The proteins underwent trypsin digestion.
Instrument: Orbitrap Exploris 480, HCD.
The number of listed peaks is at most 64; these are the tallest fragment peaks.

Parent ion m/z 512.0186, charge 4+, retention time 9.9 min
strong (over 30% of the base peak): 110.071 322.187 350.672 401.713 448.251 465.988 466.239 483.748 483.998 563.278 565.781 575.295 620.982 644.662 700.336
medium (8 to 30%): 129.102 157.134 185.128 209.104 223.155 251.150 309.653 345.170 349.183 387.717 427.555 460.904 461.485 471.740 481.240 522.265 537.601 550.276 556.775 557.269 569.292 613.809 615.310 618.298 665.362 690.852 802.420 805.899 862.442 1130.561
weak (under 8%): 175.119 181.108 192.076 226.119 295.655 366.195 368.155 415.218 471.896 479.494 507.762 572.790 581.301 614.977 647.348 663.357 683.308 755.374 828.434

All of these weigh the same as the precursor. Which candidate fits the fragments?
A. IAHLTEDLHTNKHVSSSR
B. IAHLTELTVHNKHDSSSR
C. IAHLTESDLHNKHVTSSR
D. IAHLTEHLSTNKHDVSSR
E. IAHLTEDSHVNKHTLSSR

Choice D (IAHLTEHLSTNKHDVSSR). Matched b and y ions stand at 14 for A, 14 for B, 15 for C, 26 for D and 14 for E.

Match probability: 0.99
Fragment matches: 110.071 H immonium | 157.134 a2 | 175.119 y1 | 181.108 internal-AH-CO | 185.128 b2 | 209.104 internal-AH | 223.155 internal-HL-CO | 251.150 internal-HL | 322.187 b3 | 349.183 y3 | 350.672 y6²⁺ | 368.155 internal-TEH | 401.713 b7²⁺ | 415.218 y11³⁺ | 448.251 y4 | 460.904 y12³⁺ | 465.988 y16⁴⁺ | 466.239 y16⁴⁺ M+1 | 471.740 y8²⁺ | 481.240 internal-HLTE | 483.748 y17⁴⁺ | 483.998 y17⁴⁺ M+1 | 507.762 p-NH3⁴⁺ | 522.265 y9²⁺ | 537.601 y14³⁺ | 556.775 y10-H2O²⁺ | 557.269 y10-NH3²⁺ | 563.278 y5 | 565.781 y10²⁺ | 575.295 y15³⁺ | 613.809 y11-NH3²⁺ | 620.982 y16³⁺ | 644.662 y17³⁺ | 647.348 b6-H2O | 665.362 b6 | 683.308 y6-NH3 | 690.852 y12²⁺ | 700.336 y6 | 755.374 y13²⁺ | 802.420 b7 | 805.899 y14²⁺ | 828.434 y7 | 862.442 y15²⁺ | 1130.561 y10